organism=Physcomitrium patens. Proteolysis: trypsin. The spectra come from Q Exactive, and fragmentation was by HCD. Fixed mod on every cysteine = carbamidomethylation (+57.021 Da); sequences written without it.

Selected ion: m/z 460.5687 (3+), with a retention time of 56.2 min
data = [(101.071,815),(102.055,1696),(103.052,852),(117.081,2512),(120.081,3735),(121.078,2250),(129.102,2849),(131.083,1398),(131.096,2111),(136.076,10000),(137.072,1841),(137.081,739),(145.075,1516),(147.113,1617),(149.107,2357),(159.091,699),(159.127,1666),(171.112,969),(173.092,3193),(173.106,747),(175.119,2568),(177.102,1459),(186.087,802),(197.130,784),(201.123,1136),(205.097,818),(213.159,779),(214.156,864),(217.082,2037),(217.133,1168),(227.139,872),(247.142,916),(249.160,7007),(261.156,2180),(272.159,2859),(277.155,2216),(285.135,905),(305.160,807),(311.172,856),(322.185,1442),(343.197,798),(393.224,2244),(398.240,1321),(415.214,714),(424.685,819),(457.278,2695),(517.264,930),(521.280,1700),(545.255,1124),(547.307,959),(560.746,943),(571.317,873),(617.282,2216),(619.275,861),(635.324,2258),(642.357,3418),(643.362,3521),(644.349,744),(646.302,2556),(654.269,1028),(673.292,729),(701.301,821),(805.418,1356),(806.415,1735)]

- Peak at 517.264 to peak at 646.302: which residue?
  That is a gap of 129.038, so it matches glutamate (E) (residue mass 129.043).

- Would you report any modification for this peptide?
  The answer is no.

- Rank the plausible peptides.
  KTSAEEVNQAFR (99%)

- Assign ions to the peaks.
  101.071 immonium Q; 102.055 immonium E; 120.081 immonium F; 175.119 y1; 305.160 y2-NH3; 322.185 y2; 393.224 y3; 517.264 b5; 521.280 y4; 635.324 y5; 646.302 b6
Probable second peptide in the scan: LYANPVNK (2+), giving 147.113 y1; 261.156 y2; 277.155 b2; 457.278 y4; 571.317 y5; 642.357 y6; 805.418 y7